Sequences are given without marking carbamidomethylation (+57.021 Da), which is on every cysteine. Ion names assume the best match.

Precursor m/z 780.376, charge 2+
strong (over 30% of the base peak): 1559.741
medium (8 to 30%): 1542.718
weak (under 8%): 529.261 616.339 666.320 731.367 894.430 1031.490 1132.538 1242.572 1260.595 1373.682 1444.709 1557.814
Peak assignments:
- y5, 616.339
- y6 +D, 731.367
- y7 +Y, 894.430
- y8 +H, 1031.490
- y9 +T, 1132.538
- y10 +Q, 1260.595
- y11 +L, 1373.682
- y12 +A, 1444.709
- b5, 529.261
- b6 +H, 666.320
- p, 1559.741
Best match: DALQTHYDELQAR
ID confidence: almost certain
Chemical formula: C66H102N20O24 | Explained intensity: 89% | Bonds covered: 8 of 12 | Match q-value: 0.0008 | Protein match: Golgin subfamily A member 3 (GOLGA3, Q08378) | Position in protein: 741-753 | Observed mass: 1558.737 Da

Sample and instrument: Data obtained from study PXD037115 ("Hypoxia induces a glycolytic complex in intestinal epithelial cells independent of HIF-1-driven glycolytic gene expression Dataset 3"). Sample from Homo sapiens. The study asks how hypoxia promotes glycolysis beyond HIF-1-driven transcription of glycolytic enzymes. Rate-limiting glycolytic enzymes were immunoprecipitated from Caco-2 intestinal epithelial cells kept in normoxia or hypoxia (1% O2), and their interactomes were analysed by mass spectrometry. The sample: strain: Caco-2; material: cells. Proteins were subjected to digestion with trypsin. Instrument | Q Exactive. Fragments with a clear isotope pattern were recalculated as singly charged ions.